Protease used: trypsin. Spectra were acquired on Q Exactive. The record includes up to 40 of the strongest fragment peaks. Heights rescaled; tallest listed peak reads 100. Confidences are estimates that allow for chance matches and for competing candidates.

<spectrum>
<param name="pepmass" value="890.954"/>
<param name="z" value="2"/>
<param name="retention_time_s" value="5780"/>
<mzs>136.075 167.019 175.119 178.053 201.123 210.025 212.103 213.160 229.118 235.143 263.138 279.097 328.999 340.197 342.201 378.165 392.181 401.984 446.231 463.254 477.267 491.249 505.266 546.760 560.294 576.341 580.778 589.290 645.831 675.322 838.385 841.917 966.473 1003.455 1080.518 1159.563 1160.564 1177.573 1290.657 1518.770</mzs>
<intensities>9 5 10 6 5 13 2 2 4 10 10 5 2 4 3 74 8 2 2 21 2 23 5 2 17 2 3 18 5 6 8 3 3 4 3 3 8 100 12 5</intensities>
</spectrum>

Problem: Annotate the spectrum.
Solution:
m/z 136.075: immonium Y
m/z 175.119: y1
m/z 201.123: internal DI-CO
m/z 212.103: internal PN
m/z 229.118: internal DI
m/z 235.143: a2
m/z 263.138: b2
m/z 279.097: internal YD
m/z 340.197: internal PNK
m/z 342.201: internal DII
m/z 378.165: b3
m/z 392.181: internal YDI
m/z 463.254: b8-H2O^2
m/z 491.249: b4
m/z 505.266: internal YDII
m/z 560.294: y4
m/z 580.778: y9-NH3^2
m/z 589.290: y9^2
m/z 645.831: y10^2
m/z 675.322: y5
m/z 838.385: y6
m/z 966.473: y7
m/z 1080.518: y8
m/z 1159.563: y9-H2O
m/z 1177.573: y9
m/z 1290.657: y10
m/z 1518.770: y12

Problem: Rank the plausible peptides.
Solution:
* VYDIIPNKYDTFHR	99%

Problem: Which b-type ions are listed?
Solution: b2, b3 and b4.

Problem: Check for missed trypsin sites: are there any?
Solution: Missed after K8; count 1.